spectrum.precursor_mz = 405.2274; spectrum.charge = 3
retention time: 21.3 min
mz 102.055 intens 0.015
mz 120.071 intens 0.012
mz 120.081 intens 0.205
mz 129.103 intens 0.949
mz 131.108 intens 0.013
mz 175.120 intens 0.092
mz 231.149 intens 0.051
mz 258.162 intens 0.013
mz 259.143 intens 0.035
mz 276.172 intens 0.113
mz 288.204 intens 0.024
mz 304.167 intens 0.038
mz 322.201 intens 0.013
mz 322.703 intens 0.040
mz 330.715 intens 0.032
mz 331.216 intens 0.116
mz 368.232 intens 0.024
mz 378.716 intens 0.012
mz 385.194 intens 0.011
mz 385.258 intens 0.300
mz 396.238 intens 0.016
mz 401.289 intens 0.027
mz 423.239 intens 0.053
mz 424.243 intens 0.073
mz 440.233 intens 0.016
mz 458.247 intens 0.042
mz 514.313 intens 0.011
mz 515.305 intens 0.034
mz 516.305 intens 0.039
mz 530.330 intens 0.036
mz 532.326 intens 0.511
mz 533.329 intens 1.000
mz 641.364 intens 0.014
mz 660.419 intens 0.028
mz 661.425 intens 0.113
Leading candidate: KPMTPEELLR - 0.90
Calculated mass: 1212.6536 Da
Precursor mass error: +5.5 ppm
Bond coverage: 5 of 9
Protein: Tyrosine--tRNA ligase (tyrS, A0A8S0XV30)
Location: 151-160
Order taken from the database: K1-T4, P5-E6
Peak identities: 175.120: y1 | 288.204: y2 | 401.289: y3 | 530.330: y4 | 378.716: y6²⁺ | 458.247: b4 | 641.364: y5-H2O | 440.233: b4-H2O | 102.055: imm E

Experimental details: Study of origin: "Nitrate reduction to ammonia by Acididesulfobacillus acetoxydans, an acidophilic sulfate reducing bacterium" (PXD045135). Source species: Acididesulfobacillus acetoxydans. Cells sonicated, proteins reduced, alkylated, captured by protein aggregation capture, trypsin digested, C8 cleanup; nanoLC EASY-nLC1000 C18 50 min gradient, Orbitrap Exploris 480 DDA, MaxQuant LFQ. Conditions of this sample: strain: DSM 29876; material: cells; medium: anoxic basal medium with glycerol and yeast extract; time: mid-exponential phase; treatment: sulfate as electron acceptor (20 mM sulfate). Cleaved with trypsin. Mass spectrometer: Orbitrap Exploris 480. Fragmentation method: HCD.